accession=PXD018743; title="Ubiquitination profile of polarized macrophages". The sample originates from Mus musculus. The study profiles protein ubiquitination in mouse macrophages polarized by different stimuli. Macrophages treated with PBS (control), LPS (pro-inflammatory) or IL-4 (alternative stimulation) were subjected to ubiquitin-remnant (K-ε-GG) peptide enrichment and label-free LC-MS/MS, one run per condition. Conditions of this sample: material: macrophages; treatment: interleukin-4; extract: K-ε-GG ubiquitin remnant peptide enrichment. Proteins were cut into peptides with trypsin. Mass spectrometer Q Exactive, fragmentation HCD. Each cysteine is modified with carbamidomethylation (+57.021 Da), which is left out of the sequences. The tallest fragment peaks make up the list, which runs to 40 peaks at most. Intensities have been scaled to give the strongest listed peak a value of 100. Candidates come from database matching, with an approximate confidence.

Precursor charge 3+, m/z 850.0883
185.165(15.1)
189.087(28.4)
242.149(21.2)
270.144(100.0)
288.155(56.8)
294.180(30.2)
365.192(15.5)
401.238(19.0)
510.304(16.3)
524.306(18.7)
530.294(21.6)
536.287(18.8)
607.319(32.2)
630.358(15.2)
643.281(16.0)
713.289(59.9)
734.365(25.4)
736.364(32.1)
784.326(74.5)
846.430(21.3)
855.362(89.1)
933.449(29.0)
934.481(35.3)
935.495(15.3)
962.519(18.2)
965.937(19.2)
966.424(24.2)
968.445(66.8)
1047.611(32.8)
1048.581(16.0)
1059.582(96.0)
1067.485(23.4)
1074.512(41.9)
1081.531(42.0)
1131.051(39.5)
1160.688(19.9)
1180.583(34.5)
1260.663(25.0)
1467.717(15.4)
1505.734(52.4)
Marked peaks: y(2) (294.180), y(6) (713.289), y(7) (784.326), y(8) (855.362), y(9) (968.445), y(10) (1081.531), y(14) (1505.734), y(19)^2 (1074.512), y(20)^2 (1131.051), b(2) (189.087), b(3) (288.155), b(4) (401.238), b(13) (1467.717), b(13)^2 (734.365), y(17)-NH3^2 (965.937), b(3)-H2O (270.144)
Proposed peptide: STVLSLDW[+3.9949]HPNNVLLAAGSCDFK
Confidence in the match: 85%
Mods: oxidation to kynurenine on W8 | Theoretical neutral mass: 2547.2428 Da | Mass error: +0.1 ppm | Share of listed intensity explained: 55% | Cleavages seen: 10 of 22 | Precursor neutral mass: 2547.243 Da